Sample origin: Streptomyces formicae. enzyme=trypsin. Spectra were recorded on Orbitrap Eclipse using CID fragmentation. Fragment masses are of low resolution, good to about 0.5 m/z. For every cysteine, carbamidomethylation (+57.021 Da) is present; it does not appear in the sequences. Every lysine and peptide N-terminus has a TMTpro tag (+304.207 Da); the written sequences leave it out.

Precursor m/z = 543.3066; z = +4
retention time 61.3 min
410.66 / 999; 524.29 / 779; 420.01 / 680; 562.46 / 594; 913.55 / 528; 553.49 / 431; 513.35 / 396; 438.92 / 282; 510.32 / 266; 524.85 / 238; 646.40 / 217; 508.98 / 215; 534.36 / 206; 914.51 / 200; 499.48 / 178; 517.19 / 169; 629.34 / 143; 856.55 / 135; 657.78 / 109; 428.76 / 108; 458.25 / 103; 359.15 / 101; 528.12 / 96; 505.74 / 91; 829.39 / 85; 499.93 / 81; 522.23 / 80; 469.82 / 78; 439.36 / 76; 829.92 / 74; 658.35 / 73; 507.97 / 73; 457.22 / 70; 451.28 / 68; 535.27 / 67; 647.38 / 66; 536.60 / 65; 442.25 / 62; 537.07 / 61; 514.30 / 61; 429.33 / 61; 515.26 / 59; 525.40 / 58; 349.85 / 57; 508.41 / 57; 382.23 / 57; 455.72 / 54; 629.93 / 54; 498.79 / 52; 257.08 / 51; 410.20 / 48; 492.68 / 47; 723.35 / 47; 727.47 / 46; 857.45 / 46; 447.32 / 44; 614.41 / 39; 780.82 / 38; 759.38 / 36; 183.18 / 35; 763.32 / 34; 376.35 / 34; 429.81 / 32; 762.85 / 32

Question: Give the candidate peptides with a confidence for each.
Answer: AHPDGQHPIGPITSGILR
Estimated confidence: 99%

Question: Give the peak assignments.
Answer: [(376.35, "b1"), (420.01, "b9^3+"), (428.76, "y8^2+"), (438.92, "b10^3+"), (455.72, "b6^2+"), (458.25, "y4"), (508.98, "b12^3+"), (513.35, "b2"), (514.30, "b2 iso1"), (524.29, "b7^2+"), (553.49, "y16^3+ or y11-H2O^2+"), (562.46, "y11^2+"), (629.34, "b9^2+ or y6-NH3"), (646.40, "y6"), (647.38, "y6 iso1"), (657.78, "b10^2+"), (723.35, "y14^2+"), (829.39, "y16^2+"), (856.55, "y8"), (857.45, "y8 iso1"), (913.55, "y9"), (914.51, "y9 iso1")]